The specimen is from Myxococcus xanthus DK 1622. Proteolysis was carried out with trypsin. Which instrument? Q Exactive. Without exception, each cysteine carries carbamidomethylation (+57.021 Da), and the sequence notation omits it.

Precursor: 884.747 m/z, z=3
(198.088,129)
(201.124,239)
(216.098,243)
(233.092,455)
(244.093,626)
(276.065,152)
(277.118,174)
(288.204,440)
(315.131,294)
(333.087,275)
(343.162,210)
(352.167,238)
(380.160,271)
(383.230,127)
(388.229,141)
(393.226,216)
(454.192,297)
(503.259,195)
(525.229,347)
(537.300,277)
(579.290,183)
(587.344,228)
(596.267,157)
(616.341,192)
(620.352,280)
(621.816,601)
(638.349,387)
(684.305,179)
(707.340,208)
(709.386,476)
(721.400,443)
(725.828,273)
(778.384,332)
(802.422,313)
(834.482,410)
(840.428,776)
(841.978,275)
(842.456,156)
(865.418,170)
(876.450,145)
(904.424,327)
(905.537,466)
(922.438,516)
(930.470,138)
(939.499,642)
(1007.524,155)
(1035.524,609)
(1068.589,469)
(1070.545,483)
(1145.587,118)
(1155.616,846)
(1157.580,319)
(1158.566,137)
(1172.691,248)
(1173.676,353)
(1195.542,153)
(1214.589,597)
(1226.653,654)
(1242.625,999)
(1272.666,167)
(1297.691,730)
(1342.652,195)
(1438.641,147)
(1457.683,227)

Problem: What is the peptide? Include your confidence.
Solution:
1. DGVVHAGAASGICDGAGSMVMATGSFVK, probability 99%

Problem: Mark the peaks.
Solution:
- 198.088: int ASG-H2O
- 216.098: int ASG
- 244.093: int DGA
- 333.087: int CDG
- 393.226: int GVVH
- 537.300: y(5)
- 579.290: b(6)
- 638.349: y(6)
- 684.305: b(15)^2
- 707.340: b(8)
- 709.386: y(7)
- 778.384: b(9)
- 840.428: y(8)
- 865.418: b(10)
- 904.424: b(11)-H2O
- 922.438: b(11)
- 939.499: y(9)
- 1007.524: a(12)
- 1035.524: b(12)
- 1070.545: y(10)
- 1157.580: y(11)
- 1195.542: b(13)
- 1214.589: y(12)
- 1342.652: y(14)
- 1438.641: b(16)
- 1457.683: y(15)

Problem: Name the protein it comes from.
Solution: Beta-ketothiolase (bktB, Q1D003), residues 244 to 271.

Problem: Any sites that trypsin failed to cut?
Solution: None.

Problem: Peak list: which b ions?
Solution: b6, b8, b9, b10, b11, b12, b13, b15 and b16.